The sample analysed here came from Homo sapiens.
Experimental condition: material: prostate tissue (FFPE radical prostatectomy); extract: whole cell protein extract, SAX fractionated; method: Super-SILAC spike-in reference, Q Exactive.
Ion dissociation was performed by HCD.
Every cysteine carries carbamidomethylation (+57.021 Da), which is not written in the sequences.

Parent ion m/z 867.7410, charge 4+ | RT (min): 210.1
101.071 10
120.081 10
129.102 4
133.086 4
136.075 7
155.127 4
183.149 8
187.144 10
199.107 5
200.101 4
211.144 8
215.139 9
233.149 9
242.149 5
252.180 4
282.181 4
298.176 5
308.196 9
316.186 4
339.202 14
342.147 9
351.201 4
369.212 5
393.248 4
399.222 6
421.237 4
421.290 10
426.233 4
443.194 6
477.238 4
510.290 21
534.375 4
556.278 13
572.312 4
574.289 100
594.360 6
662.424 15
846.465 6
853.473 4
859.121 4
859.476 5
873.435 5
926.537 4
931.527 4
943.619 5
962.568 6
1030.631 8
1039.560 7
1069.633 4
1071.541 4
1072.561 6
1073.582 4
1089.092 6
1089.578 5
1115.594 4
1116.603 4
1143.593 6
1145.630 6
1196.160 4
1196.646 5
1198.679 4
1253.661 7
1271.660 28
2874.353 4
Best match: LSPTPDGPPPLAQPPLILQPLASPLQVGVPPM[+15.9949]TL 60% or other 40%
Peak labels: 233.149: y2 | 477.238: y4 | 574.289: y5 | 298.176: b3 | 399.222: b4 | 1072.561: b11 | 1143.593: b12 | 1271.660: b13 | 215.139: y2-H2O | 316.186: y3-CH4SO | 510.290: y5-CH4SO | 556.278: y5-H2O | 1253.661: b13-H2O | 282.181: int PLA | 308.196: int PPL | 339.202: int LQP | 342.147: int PPM[+15.9949] | 351.201: int GVPP | 369.212: int PLAS | 426.233: int SPLQ | 443.194: int PPM[+15.9949]T | 594.360: int PLQVGV | 662.424: int PPLILQ | 101.071: imm(Q)